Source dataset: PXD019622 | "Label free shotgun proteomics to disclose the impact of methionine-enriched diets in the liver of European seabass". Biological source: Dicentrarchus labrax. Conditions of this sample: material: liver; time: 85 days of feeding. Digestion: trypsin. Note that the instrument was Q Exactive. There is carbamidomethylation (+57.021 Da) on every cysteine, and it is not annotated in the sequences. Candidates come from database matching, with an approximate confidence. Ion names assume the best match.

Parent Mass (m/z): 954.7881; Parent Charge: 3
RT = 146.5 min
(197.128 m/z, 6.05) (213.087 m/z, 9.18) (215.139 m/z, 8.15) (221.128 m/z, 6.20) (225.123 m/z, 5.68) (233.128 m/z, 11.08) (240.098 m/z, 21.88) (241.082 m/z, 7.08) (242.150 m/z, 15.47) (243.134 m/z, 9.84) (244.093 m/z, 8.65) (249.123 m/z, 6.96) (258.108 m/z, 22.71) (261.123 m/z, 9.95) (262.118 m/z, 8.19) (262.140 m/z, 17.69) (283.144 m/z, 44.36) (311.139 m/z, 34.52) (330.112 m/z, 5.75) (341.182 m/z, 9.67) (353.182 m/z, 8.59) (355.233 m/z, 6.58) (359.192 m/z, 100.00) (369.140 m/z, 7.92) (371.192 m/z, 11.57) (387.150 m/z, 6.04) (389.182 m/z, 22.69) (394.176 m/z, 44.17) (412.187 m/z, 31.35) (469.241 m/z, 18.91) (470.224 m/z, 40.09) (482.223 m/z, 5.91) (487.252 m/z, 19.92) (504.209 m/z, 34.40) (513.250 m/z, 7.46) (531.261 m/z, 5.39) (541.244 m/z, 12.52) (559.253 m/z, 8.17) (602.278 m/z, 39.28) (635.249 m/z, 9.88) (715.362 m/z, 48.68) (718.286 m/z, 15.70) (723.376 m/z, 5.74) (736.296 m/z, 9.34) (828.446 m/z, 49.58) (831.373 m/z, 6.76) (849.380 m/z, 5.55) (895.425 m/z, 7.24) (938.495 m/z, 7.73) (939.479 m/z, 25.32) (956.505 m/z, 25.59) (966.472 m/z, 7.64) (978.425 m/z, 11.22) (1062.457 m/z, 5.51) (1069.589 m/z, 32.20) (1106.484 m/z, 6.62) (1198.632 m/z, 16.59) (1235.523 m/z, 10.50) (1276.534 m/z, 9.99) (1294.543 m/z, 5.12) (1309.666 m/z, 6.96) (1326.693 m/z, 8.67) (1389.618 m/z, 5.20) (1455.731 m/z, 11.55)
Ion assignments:
* 262.140 = y2
* 359.192 = y3
* 487.252 = y4
* 602.278 = y5
* 715.362 = y6
* 828.446 = y7
* 956.505 = y8
* 1069.589 = y9
* 1198.632 = y10
* 1326.693 = y11
* 1455.731 = y12
* 311.139 = b2
* 412.187 = b3
* 559.253 = b4
* 1062.457 = b8
* 1294.543 = b10
* 341.182 = y3-H2O
* 469.241 = y4-H2O
* 470.224 = y4-NH3
* 938.495 = y8-H2O
* 939.479 = y8-NH3
* 1309.666 = y11-NH3
* 394.176 = b3-H2O
* 541.244 = b4-H2O
* 1276.534 = b10-H2O
* 1389.618 = b11-H2O
* 283.144 = a2
* 531.261 = a4
* 197.128 = internal-TL-H2O
* 213.087 = internal-PD
* 215.139 = internal-TL
* 221.128 = internal-FT-CO
* 225.123 = internal-LE-H2O
* 233.128 = internal-PY-CO
* 240.098 = internal-EQ-H2O
* 242.150 = internal-LQ
* 243.134 = internal-LE
* 244.093 = internal-QD
* 249.123 = internal-FT
* 258.108 = internal-EQ
* 261.123 = internal-PY
* 353.182 = internal-LEQ-H2O
* 355.233 = internal-LQL
* 369.140 = internal-EQE-H2O
* 371.192 = internal-LEQ
* 387.150 = internal-EQE
* 389.182 = internal-PYQ
* 504.209 = internal-PYQD
* 635.249 = internal-PYQDM
* 736.296 = internal-PYQDMT
Best candidate: YFTFPYQDMTLEQELQLLDQPDK [confident]
PTMs: none
Formula: C131H192N28O42S
Theoretical neutral mass: 2861.3470 Da
Error: -1.6 ppm
Cleavages seen: 16 of 22
Protein: Glycogen debranching enzyme (agla, A0A8C4DB78)
Protein positions: 437-459
Order taken from the database: Y1-F2, P5-D8, M9-T10, D22-K23